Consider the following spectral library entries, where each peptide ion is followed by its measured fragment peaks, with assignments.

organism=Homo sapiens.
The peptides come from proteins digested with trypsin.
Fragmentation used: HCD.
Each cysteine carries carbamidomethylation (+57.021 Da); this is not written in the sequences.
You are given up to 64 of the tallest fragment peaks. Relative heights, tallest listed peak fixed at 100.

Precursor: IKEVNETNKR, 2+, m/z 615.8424
1) 1117.587: 3 = y9
2) 1056.562: 3 = b9
3) 989.499: 72 = y8
4) 973.473: 2
5) 972.486: 8 = y8-18 13C
6) 971.487: 7 = y8-18
7) 860.456: 36 = y7
8) 843.435: 3 = y7-17
9) 830.362: 1
10) 802.355: 8
11) 761.389: 31 = y6
12) 761.249: 1
13) 744.363: 4 = y6-17
14) 715.381: 1
15) 705.303: 3
16) 673.422: 7
17) 673.314: 1
18) 647.345: 9 = y5
19) 644.348: 1
20) 634.266: 3
21) 629.336: 2 = y5-18
22) 607.826: 4
23) 607.334: 8 = prec-17(2+)
24) 606.837: 3 = prec-18(2+)
25) 585.213: 1
26) 577.298: 2
27) 559.301: 25 = y9(2+)
28) 550.791: 5 = y9-17(2+)
29) 518.305: 10 = y4
30) 517.294: 1
31) 505.224: 1
32) 495.257: 7 = y8(2+)
33) 486.248: 4 = y8-18(2+)
34) 470.297: 2 = b4
35) 430.733: 2 = y7(2+)
36) 417.256: 1 = y3
37) 401.683: 2
38) 390.198: 2
39) 386.205: 3
40) 385.206: 5
41) 371.228: 14 = b3
42) 357.213: 1 = internal-KEV
43) 353.219: 2 = b3-18
44) 339.201: 2 = internal-KEV-18
45) 303.215: 2 = y2
46) 286.139: 7
47) 268.129: 2
48) 258.145: 1 = internal-KE
49) 257.162: 1
50) 242.186: 13 = b2
51) 240.134: 5 = internal-KE-18
52) 225.160: 1 = b2-17
53) 218.150: 6
54) 201.124: 3
55) 197.165: 4
56) 195.113: 2
57) 186.123: 6
58) 175.119: 17 = y1
59) 169.098: 1
60) 147.113: 4
61) 139.086: 1
62) 130.086: 2
63) 129.102: 100
Conf.: 99%

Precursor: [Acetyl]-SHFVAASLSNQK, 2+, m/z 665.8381
1) 1064.574: 66 = y10
2) 984.451: 32
3) 983.477: 19
4) 982.543: 16
5) 981.514: 26
6) 941.510: 19
7) 940.479: 28
8) 917.504: 56 = y9
9) 892.461: 13
10) 857.510: 13
11) 856.492: 52
12) 855.432: 19 = b8
13) 854.423: 16
14) 818.436: 59 = y8
15) 796.459: 19
16) 795.440: 40
17) 747.400: 29 = y7
18) 724.405: 13
19) 676.374: 17 = y6
20) 656.845: 20 = prec-18(2+)
21) 647.354: 16
22) 601.326: 18 = y11(2+)
23) 595.363: 19
24) 570.811: 48
25) 513.250: 14 = b4
26) 470.745: 13
27) 458.298: 36
28) 414.176: 41 = b3
29) 396.166: 29 = b3-18
30) 350.138: 16
31) 326.172: 16
32) 322.155: 15
33) 317.182: 16
34) 310.178: 13
35) 285.136: 12 = internal-HF
36) 270.108: 15
37) 267.109: 63 = b2
38) 261.090: 15
39) 260.196: 12
40) 258.145: 17 = y2-17
41) 249.098: 63 = b2-18
42) 244.165: 15
43) 239.113: 20 = a2
44) 233.095: 15
45) 232.093: 13
46) 221.104: 34
47) 215.139: 13
48) 214.082: 26
49) 208.072: 24
50) 201.123: 14 = internal-SL
51) 187.071: 23
52) 173.128: 13 = internal-SL-28
53) 159.092: 27
54) 159.076: 15 = internal-AS
55) 147.113: 60 = y1
56) 143.118: 26
57) 141.066: 20 = internal-AS-18
58) 136.076: 100
59) 130.086: 27 = y1-17
60) 129.102: 40 = y1-18
61) 120.080: 16 = immonium F
62) 110.071: 42 = immonium H
63) 102.055: 30 = a1
64) 101.070: 15 = immonium Q
Conf.: 99%

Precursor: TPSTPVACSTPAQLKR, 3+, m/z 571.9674
1) 1131.594: 15 = y10
2) 1060.552: 15 = y9
3) 925.513: 9
4) 900.524: 21 = y8
5) 883.399: 5 = b9-18
6) 824.471: 21
7) 813.497: 10 = y7
8) 758.902: 5 = y14(2+) 13C
9) 758.399: 5 = y14(2+)
10) 716.341: 9
11) 712.445: 100 = y6
12) 699.416: 9
13) 696.415: 13
14) 695.415: 5 = y6-17
15) 687.414: 67
16) 674.360: 5
17) 664.360: 27 = y12(2+)
18) 658.374: 7
19) 654.342: 7 = b7
20) 644.301: 7
21) 636.338: 6 = b7-18
22) 621.313: 5
23) 616.377: 47
24) 615.394: 11 = y5
25) 583.307: 17 = b6
26) 566.300: 9 = y10(2+)
27) 563.310: 11
28) 562.297: 5
29) 545.344: 16
30) 544.361: 8 = y4
31) 528.257: 9
32) 500.261: 7
33) 498.782: 7
34) 463.266: 18
35) 457.219: 7
36) 454.258: 7
37) 428.193: 7 = internal-PVAC
38) 416.298: 6 = y3
39) 412.739: 37
40) 411.215: 7
41) 369.175: 6 = b4-18
42) 356.726: 20 = y6(2+)
43) 351.166: 9
44) 310.151: 5
45) 297.157: 7 = internal-PAQ
46) 286.139: 6 = b3
47) 268.164: 9 = internal-PVA
48) 268.130: 11 = b3-18
49) 250.118: 5
50) 244.166: 7
51) 239.114: 13
52) 219.112: 10
53) 209.103: 10
54) 199.108: 18 = b2
55) 197.128: 10 = internal-PV
56) 191.118: 8
57) 175.119: 27 = y1
58) 171.112: 21 = a2
59) 169.133: 16 = internal-PV-28
60) 147.113: 5
61) 133.043: 14 = immonium C(cam)
62) 129.102: 10
63) 120.081: 10
64) 110.071: 21
Conf.: 99%

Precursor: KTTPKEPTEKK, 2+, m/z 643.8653
1) 1159.644: 10
2) 1158.626: 19 = y10
3) 1141.604: 7 = y10-17
4) 1140.630: 9 = b10
5) 1057.582: 23 = y9
6) 1012.529: 32 = b9
7) 956.541: 74 = y8
8) 810.436: 20
9) 805.236: 6
10) 731.389: 6 = y6
11) 682.344: 6 = internal-PKEPTE
12) 667.375: 7 = b6-18
13) 635.359: 31 = prec-17(2+)
14) 634.864: 22 = prec-18(2+)
15) 625.861: 5
16) 612.856: 5
17) 602.348: 29 = y5
18) 590.792: 7
19) 586.838: 5
20) 579.819: 5 = y10(2+)
21) 570.818: 17 = b10(2+)
22) 561.808: 6 = b10-18(2+)
23) 553.301: 5 = internal-PKEPT
24) 529.298: 8 = y9(2+)
25) 507.280: 4
26) 478.777: 9 = y8(2+)
27) 456.244: 6 = internal-TPKE
28) 380.912: 4
29) 355.196: 5 = internal-PKE
30) 348.170: 4
31) 331.198: 15 = b3
32) 313.188: 5 = b3-18
33) 307.062: 13
34) 303.176: 4
35) 287.171: 7
36) 275.207: 32 = y2
37) 251.150: 6
38) 243.180: 4
39) 240.134: 5
40) 230.151: 8 = b2
41) 225.494: 4
42) 212.140: 9 = b2-18
43) 147.113: 27 = y1
44) 138.875: 4
45) 130.086: 14 = y1-17
46) 129.102: 100 = y1-18
47) 128.403: 3
48) 101.107: 3 = a1
Conf.: 99%